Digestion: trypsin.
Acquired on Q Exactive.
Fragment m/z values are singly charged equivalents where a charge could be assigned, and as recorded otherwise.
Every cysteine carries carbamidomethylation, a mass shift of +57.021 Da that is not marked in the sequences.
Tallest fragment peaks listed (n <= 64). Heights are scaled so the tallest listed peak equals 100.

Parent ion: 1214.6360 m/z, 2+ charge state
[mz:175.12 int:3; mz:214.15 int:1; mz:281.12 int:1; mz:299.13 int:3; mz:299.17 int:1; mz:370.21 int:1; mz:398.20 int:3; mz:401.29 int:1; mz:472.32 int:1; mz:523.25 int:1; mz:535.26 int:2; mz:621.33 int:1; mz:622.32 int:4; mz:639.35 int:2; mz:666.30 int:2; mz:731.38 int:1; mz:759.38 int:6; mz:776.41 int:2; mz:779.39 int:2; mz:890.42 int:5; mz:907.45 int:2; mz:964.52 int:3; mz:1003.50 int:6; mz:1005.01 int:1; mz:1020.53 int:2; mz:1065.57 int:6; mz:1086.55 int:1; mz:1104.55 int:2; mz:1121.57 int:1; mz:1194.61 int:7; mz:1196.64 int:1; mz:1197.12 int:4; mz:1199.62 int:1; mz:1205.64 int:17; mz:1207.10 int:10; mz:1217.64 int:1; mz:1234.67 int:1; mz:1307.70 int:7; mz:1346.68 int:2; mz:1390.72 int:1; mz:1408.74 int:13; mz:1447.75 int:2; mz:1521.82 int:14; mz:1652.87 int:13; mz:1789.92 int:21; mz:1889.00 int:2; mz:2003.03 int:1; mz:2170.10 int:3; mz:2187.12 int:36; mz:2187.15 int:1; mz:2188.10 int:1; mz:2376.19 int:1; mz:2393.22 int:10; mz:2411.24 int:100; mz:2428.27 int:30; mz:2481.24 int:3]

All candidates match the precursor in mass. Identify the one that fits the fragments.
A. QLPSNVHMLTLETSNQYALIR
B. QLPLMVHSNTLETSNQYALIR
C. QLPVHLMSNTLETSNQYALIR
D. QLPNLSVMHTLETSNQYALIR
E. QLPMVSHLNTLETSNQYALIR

Answer: A

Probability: 99%
Identified fragments:
  175.12 y1
  214.15 a2
  281.12 int. PSN-18
  299.13 int. PSN
  398.20 int. PSNV
  401.29 y3
  472.32 y4
  523.25 b5-17
  535.26 int. PSNVH
  621.33 b6-18
  622.32 b6-17
  639.35 b6
  666.30 int. PSNVHM
  759.38 b7-17
  776.41 b7
  890.42 b8-17
  907.45 b8
  964.52 y8
  1003.50 b9-17
  1020.53 b9
  1065.57 y9
  1104.55 b10-17
  1121.57 b10
  1194.61 y10
  1217.64 b11-17
  1234.67 b11
  1307.70 y11
  1346.68 b12-17
  1390.72 y12-18
  1408.74 y12
  1521.82 y13
  1652.87 y14
  1789.92 y15
  1889.00 y16
  2003.03 y17
  2170.10 y19-17
  2187.12 y19
  2428.27 parent